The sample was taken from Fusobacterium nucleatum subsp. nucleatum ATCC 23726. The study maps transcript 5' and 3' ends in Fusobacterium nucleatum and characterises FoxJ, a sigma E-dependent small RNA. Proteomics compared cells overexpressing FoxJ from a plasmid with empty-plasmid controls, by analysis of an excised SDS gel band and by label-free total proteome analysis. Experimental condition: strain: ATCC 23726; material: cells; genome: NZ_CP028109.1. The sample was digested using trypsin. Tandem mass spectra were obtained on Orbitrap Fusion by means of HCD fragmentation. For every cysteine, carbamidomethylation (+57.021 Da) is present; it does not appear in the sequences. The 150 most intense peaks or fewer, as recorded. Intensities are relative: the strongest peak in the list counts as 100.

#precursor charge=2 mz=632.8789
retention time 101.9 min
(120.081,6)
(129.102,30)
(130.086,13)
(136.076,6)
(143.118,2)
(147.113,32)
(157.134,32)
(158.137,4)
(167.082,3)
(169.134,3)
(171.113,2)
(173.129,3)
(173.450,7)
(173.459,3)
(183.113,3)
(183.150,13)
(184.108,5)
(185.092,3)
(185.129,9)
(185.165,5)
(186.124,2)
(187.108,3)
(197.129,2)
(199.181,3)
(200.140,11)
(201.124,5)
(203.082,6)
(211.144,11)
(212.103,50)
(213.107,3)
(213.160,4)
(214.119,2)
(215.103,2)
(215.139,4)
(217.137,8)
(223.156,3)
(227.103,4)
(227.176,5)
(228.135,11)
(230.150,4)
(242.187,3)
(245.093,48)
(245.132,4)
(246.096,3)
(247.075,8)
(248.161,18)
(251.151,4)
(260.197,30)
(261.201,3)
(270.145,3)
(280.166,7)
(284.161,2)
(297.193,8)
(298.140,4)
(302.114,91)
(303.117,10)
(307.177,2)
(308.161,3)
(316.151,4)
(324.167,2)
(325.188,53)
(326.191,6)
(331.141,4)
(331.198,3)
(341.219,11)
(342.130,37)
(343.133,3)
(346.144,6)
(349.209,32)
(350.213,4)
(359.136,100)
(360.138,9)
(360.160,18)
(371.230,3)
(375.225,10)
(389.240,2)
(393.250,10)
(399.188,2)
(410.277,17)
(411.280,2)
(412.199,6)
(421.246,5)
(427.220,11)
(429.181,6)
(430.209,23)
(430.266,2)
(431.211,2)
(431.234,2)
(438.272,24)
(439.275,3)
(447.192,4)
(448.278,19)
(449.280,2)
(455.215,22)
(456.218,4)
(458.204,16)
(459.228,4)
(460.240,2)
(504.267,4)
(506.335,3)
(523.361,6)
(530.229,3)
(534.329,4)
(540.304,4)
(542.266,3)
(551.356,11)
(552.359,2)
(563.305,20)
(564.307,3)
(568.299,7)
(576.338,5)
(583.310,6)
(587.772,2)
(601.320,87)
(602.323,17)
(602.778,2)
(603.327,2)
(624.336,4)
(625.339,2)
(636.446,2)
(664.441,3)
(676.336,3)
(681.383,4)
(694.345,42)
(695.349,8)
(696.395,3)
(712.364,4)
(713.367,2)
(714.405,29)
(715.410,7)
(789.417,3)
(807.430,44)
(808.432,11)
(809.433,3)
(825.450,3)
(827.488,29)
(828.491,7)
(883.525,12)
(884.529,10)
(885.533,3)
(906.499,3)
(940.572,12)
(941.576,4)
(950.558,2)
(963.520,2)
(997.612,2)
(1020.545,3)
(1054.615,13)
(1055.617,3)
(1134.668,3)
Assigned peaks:
- 129.102: y1-H2O
- 130.086: y1-NH3
- 147.113: y1
- 183.150: a2
- 211.144: b2
- 242.187: y2-H2O
- 260.197: y2
- 261.201: y2 M+1
- 297.193: a3
- 307.177: b3-H2O
- 308.161: b3-NH3
- 325.188: b3
- 326.191: b3 M+1
- 341.219: internal-NIL
- 342.130: internal-PED
- 343.133: internal-PED M+1
- 375.225: y3
- 410.277: a4
- 411.280: a4 M+1
- 421.246: b4-NH3
- 438.272: b4
- 439.275: b4 M+1
- 455.215: internal-LPED
- 456.218: internal-LPED M+1
- 504.267: y4
- 523.361: a5
- 534.329: b5-NH3
- 551.356: b5
- 552.359: b5 M+1
- 576.338: y10^2
- 583.310: y5-H2O
- 601.320: y5
- 602.323: y5 M+1
- 603.327: y5 M+2
- 636.446: a6
- 664.441: b6
- 696.395: y6-H2O
- 714.405: y6
- 715.410: y6 M+1
- 827.488: y7
- 828.491: y7 M+1
- 940.572: y8
- 941.576: y8 M+1
- 1054.615: y9
- 1055.617: y9 M+1
Ranking:
1) LPNILLPEDIK [very strong]
Modified residues: none; Formula: C59H101N13O17; Calculated mass: 1263.7438 Da; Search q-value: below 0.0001; From protein: Glycerol-3-phosphate dehydrogenase [NAD(P)+] (gpsA, Q8RF18); Position in protein: 50-60; Species: Fusobacterium nucleatum; Residues the ladder does not order: none